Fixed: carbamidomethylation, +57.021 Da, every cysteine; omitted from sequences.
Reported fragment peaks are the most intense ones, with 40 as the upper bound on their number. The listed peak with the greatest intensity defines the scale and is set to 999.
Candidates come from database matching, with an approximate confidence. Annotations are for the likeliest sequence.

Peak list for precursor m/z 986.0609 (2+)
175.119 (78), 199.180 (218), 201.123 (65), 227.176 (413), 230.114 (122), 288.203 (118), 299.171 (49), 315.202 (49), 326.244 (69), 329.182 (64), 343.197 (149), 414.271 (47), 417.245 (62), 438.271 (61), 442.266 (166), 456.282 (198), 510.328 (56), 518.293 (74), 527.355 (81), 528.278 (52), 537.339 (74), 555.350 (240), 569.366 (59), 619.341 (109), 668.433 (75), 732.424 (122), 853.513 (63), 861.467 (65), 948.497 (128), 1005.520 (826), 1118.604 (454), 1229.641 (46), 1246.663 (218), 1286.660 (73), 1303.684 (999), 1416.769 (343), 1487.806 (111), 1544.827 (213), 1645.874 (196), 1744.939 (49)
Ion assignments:
mz,ion
175.12,y1
288.20,y2
417.25,y3
518.29,y4
619.34,y5
732.42,y6
861.47,y7
948.50,y8
1005.52,y9
1118.60,y10
1246.66,y11
1303.68,y12
1416.77,y13
1487.81,y14
1544.83,y15
1645.87,y16
1744.94,y17
227.18,b2
326.24,b3
555.35,b6
668.43,b7
853.51,b9
1229.64,y11-NH3
1286.66,y12-NH3
537.34,b6-H2O
199.18,a2
527.36,a6
201.12,int. VT
230.11,int. TGA
299.17,int. LGQ
329.18,int. VTGA
343.20,int. TGAL
Proposed peptide: ILVTGALGQIGSELTTELR - 99%
Modified residues: none | Elemental formula: C86H151N23O29 | Calculated mass: 1970.1048 Da | Precursor mass error: +1.2 ppm | Explained intensity: 90% | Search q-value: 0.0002 | Residues the ladder does not order: none

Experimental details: Enzyme: trypsin. Instrument used: Orbitrap Exploris 480. Fragmentation used: HCD.